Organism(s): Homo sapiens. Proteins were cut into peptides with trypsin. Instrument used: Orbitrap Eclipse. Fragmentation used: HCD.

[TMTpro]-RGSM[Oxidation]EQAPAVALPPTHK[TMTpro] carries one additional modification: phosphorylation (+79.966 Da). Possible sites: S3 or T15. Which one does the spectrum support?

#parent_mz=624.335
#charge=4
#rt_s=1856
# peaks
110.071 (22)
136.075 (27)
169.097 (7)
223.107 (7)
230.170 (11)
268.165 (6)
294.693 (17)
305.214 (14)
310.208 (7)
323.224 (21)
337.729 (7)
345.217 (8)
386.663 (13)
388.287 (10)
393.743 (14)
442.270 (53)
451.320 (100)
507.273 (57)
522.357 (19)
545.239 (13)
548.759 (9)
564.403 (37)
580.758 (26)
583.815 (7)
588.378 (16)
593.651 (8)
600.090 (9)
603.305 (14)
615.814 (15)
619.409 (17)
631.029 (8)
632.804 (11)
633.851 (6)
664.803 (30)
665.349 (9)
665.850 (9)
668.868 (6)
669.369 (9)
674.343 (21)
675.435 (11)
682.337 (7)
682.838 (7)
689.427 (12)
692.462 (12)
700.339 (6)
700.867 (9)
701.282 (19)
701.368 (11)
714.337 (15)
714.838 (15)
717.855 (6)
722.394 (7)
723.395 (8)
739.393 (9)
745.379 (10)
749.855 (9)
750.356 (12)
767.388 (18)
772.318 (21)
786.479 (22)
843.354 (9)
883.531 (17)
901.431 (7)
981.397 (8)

Answer: S3 ([TMTpro]-RGS[Phospho]M[Oxidation]EQAPAVALPPTHK[TMTpro]). y5^2 at 442.270, b7^2 at 580.758 and b9^2 at 664.803 can be matched with the modification on S3, but not with it on T15.

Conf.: 99%
Fragment annotation: {"451.320": "y1", "588.378": "y2", "294.693": "y2^2", "689.427": "y3", "345.217": "y3^2", "786.479": "y4", "393.743": "y4^2", "883.531": "y5", "442.270": "y5^2", "545.239": "b6^2", "580.758": "b7^2", "664.803": "b9^2", "714.337": "b10^2", "749.855": "b11^2", "615.814": "b9-H3PO4^2", "665.349": "b10-H3PO4^2", "700.867": "b11-H3PO4^2", "169.097": "internal-AP", "268.165": "internal-PAV", "110.071": "imm. H", "305.214": "tag ion", "665.850": "b10-H3PO4^2 M+1", "701.368": "b11-H3PO4^2 M+1", "714.838": "b10^2 M+1", "750.356": "b11^2 M+1"}